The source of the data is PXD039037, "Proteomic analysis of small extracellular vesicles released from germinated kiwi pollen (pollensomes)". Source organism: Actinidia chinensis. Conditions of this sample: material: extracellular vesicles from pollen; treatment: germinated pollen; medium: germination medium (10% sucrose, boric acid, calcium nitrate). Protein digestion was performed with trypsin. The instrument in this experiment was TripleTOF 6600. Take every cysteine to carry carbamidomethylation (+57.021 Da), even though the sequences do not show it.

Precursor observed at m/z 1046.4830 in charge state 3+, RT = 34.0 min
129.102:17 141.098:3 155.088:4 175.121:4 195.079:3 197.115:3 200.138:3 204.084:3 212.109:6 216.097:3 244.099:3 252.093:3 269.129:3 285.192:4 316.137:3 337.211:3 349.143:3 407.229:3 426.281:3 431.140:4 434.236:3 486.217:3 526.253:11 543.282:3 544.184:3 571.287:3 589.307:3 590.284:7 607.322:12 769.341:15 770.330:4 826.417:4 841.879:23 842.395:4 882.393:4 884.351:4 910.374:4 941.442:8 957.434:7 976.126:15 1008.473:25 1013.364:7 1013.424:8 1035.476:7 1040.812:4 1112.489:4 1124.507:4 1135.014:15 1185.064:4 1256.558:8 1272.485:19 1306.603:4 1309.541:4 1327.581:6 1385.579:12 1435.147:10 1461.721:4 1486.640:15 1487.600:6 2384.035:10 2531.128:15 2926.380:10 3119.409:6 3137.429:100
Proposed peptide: NPGPLQFDGSGADAKPVTLCVEDQDYMGR (confidence 99%)
Modifications: only the fixed ones; Calculated mass: 3136.4230 Da; Precursor mass error: +1.3 ppm; Explained intensity: 73%; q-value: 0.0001; Protein match: Pyrophosphate--fructose 6-phosphate 1-phosphotransferase subunit alpha (PFP-ALPHA, A0A2R6PZ72); Position in protein: 537-565; Taxon: Actinidia chinensis; Neutral mass: 3136.427 Da; Order taken from the database: P4-Q6, G9-D13, P16-V17, V21-E22, Q24-D25, Y26-G28
Marked peaks: y1 175.121; b2-17 195.079; internal-AK 200.138; internal-SGA 216.097; b3 269.129; y4 526.253; b6-18 589.307; b6-17 590.284; b6 607.322; y6 769.341; b17^2+ 826.417; y14^2+ 841.879; y7 884.351; y16^2+ 941.442; y27^3+ 976.126; y28^3+ 1008.473; p-17^3+ 1040.812; y9 1112.489; b12-17 1124.507; y21^2+ 1135.014; b23^2+ 1185.064; b13 1256.558; y10 1272.485; b25^2+ 1306.603; b14 1327.581; y11 1385.579; y26^2+ 1435.147; y12 1486.640; y22 2384.035; y23 2531.128; y27 2926.380; p 3137.429